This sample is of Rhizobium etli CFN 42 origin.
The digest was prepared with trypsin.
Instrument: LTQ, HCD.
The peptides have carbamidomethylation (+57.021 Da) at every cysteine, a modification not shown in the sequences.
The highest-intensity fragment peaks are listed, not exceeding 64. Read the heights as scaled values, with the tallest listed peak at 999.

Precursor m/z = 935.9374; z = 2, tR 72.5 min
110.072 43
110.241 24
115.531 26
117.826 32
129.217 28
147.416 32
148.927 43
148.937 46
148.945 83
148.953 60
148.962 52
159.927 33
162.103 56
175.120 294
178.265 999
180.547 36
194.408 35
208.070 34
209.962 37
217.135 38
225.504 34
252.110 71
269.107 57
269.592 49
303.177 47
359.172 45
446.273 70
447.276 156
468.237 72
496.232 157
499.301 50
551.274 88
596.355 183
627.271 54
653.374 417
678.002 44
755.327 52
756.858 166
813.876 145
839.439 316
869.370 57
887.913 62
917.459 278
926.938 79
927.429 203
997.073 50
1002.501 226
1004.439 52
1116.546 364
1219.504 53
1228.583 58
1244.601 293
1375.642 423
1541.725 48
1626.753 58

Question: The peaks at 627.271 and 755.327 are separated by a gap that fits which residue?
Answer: Gap: 128.056 | Match: glutamine (Q) | Residue mass: 128.059

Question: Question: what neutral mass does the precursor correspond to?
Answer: 1869.860 Da, i.e. (m/z − 1.00728) × 2.

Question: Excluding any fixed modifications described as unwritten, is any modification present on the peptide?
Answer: Negative.

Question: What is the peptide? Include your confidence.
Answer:
* PFGGHMQNYGEGPPVQR	99%

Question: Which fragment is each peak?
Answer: 110.072: immonium H, 175.120: y(1)+, 217.135: a(2)+, 252.110: int. GGH, 269.107: int. HM, 303.177: y(2)+, 359.172: b(4)+, 468.237: a(5)+, 496.232: b(5)+, 499.301: y(4)+, 596.355: y(5)+, 627.271: b(6)+, 653.374: y(6)+, 755.327: b(7)+, 756.858: y(13)++, 813.876: y(15)++, 839.439: y(8)+, 869.370: b(8)+, 926.938: parent-H2O++, 927.429: parent-NH3++, 1002.501: y(9)+, 1116.546: y(10)+, 1244.601: y(11)+, 1375.642: y(12)+, 1626.753: y(15)+

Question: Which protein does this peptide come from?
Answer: Succinate dehydrogenase flavoprotein subunit (sdhA, Q2K3E5), residues 130 to 146.

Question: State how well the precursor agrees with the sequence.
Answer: By calculation the m/z is 935.9363, which means an error of +1.2 ppm.

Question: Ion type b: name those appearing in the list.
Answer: b4, b5, b6, b7 and b8.

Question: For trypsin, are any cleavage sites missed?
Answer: Count: 0.